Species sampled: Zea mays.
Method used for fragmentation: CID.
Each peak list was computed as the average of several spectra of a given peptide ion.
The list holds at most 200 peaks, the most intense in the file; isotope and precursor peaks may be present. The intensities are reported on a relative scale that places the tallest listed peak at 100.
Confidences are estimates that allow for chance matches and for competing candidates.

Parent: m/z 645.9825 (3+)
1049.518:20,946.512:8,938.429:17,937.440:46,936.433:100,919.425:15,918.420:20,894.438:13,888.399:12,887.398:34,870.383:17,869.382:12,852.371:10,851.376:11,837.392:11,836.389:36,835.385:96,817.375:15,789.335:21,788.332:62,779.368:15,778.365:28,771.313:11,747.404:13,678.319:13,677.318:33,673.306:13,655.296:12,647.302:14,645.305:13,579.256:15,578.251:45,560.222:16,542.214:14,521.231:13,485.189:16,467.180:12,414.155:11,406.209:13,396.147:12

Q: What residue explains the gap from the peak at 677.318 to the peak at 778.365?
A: The spacing of 101.047 matches threonine (T), whose residue mass is 101.048.

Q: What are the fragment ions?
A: 406.21 y3, 521.23 y4, 578.25 y5, 677.32 y6, 778.37 y7, 835.39 y8, 936.43 y9, 1049.52 y10, 560.22 b6, 673.31 b7, 788.33 b8, 887.40 b9, 817.38 y8-H2O, 918.42 y9-H2O, 414.16 b4-H2O, 485.19 b5-H2O, 542.21 b6-H2O, 655.30 b7-H2O, 869.38 b9-H2O, 645.31 a7, 579.26 y5 isotope, 678.32 y6 isotope, 779.37 y7 isotope, 789.34 b8 isotope, 836.39 y8 isotope, 837.39 y8 2nd isotope, 888.40 b9 isotope, 919.43 y9-H2O isotope, 937.44 y9 isotope, 938.43 y9 2nd isotope

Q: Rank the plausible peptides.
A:
1. ENSTAGIDVITGTVGDMQK - very strong

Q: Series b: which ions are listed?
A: b6, b7, b8 and b9.